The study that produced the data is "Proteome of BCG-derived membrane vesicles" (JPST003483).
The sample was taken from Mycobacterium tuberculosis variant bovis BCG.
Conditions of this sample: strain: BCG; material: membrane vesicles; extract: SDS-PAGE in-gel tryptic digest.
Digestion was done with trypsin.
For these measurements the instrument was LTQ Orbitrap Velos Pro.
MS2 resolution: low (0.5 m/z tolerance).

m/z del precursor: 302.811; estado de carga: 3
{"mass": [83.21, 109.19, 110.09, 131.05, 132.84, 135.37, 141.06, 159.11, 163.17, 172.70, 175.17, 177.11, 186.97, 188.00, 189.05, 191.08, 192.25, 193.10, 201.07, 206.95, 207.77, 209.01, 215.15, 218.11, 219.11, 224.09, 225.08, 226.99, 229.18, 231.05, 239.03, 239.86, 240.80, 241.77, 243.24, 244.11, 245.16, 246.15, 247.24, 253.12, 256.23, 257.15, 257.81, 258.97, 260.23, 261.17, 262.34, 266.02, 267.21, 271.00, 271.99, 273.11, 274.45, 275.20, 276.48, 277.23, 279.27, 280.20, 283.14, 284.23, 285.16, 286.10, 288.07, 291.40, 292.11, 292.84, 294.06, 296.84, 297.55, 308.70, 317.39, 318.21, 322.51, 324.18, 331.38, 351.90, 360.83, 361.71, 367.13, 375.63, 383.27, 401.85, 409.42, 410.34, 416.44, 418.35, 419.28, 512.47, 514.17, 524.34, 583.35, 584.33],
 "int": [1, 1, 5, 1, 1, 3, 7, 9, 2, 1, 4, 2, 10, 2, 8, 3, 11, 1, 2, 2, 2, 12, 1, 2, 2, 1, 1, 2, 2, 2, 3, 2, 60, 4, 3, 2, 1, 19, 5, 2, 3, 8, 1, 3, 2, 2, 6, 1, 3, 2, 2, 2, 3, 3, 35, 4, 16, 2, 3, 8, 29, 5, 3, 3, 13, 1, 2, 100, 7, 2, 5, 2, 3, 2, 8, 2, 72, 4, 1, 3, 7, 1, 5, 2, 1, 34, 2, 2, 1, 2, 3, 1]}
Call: ADHAEHAR
Estimated probability: 0.99
Source protein: tRNA (adenine(58)-N(1))-methyltransferase TrmI (trmI, P9WFZ1) | Protein's organism: Mycobacterium tuberculosis | Observed mass: 905.411 Da | Order not fixed by the main ion series: A4-E5
Peaks accounted for:
m/z 175.17: y1 +R
m/z 246.15: y2 +A
m/z 383.27: y3 +H
m/z 192.25: y3++
m/z 583.35: y5 +AE
m/z 292.11: y5++
m/z 360.83: y6++ +H
m/z 240.80: y6+++
m/z 418.35: y7++ +D
m/z 279.27: y7+++
m/z 186.97: b2 +AD
m/z 524.34: b5 +HAE
m/z 331.38: b6++ +H
m/z 159.11: a2
m/z 296.84: parent-H2O+++
m/z 110.09: imm(H)
m/z 584.33: y5 isotope